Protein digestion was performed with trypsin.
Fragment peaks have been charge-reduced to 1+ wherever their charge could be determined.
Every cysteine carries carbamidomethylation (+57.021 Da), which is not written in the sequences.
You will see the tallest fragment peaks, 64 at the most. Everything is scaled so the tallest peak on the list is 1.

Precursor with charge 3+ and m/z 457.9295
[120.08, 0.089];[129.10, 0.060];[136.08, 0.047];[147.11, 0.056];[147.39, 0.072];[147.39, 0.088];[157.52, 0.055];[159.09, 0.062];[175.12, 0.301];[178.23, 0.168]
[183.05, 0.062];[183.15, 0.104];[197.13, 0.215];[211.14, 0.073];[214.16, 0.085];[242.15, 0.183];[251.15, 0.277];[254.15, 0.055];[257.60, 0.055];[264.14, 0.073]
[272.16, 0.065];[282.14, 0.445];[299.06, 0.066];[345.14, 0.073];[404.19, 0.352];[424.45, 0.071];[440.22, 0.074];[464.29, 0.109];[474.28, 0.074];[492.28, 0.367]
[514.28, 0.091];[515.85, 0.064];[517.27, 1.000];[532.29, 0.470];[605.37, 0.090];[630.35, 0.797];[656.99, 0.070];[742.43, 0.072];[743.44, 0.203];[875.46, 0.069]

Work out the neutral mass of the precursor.
That works out to 1370.767 Da: (m/z − 1.00728) × 3.

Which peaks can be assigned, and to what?
y1+ +R (175.12), y3+ +ND (404.19), y4+ +L (517.27), y5+ +L (630.35), y6+ +L (743.44), b2+ +LH (251.15), b5+ +PPS (532.29), b7+ +PL (742.43), b5-H2O+ (514.28), internal PL-CO (183.15), internal PL (211.14), internal PPS-H2O (264.14), internal PPS (282.14), internal PPSPL (492.28)

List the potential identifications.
{"LHPPSPLLLNDR": 0.99}

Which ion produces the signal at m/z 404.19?
The ion y3+ accounts for m/z 404.19: the last 3 residues (NDR), charge 1+.